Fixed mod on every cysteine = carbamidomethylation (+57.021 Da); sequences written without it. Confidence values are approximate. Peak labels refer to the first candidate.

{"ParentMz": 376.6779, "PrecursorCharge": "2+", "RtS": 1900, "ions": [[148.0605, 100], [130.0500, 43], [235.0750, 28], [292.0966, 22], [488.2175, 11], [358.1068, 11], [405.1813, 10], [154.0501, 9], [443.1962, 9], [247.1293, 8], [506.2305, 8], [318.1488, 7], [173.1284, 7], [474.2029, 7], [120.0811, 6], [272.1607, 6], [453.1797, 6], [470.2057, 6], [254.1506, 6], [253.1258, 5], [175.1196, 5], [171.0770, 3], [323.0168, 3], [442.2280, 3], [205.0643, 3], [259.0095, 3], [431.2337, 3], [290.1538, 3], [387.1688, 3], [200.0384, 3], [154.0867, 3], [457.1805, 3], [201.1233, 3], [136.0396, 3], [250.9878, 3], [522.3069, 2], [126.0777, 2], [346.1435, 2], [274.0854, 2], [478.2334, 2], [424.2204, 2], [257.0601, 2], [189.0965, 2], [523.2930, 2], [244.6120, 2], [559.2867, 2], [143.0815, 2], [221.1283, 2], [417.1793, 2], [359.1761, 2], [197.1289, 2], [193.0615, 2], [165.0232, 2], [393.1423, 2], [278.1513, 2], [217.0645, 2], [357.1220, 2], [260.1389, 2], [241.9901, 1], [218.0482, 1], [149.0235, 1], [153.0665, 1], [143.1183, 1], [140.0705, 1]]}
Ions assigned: y1 = 148.0605, y1-H2O = 130.0500, b2 = 235.0750, b3 = 292.0966, b5-H2O = 488.2175, b4 = 405.1813, y2 = 247.1293, b5 = 506.2305, internal M(ox)GI = 318.1488, internal TV-CO = 173.1284, internal GIT = 272.1607, internal GIT-H2O = 254.1506, b2-CH4SO = 171.0770, b5-CH4SO = 442.2280, internal M(ox)G = 205.0643, b4-H2O = 387.1688, internal TV = 201.1233, b3-H2O = 274.0854, a5 = 478.2334, b2-H2O = 217.0645
Likeliest peptide: SM(ox)GITVE (99%)
Mods: oxidation on M2
Theoretical neutral mass: 751.3422 Da
Intensity explained: 67%
Protein's organism: Mycobacterium tuberculosis
Neutral mass: 751.341 Da
Stretches of unproven order: S1-M2

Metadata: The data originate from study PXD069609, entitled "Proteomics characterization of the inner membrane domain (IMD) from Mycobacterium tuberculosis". The sample comes from Mycobacterium tuberculosis TBR27. The sample: material: inner membrane domain fraction; medium: Middlebrook 7H9 with OADC. Digestion: trypsin. The measurements were made on Q Exactive.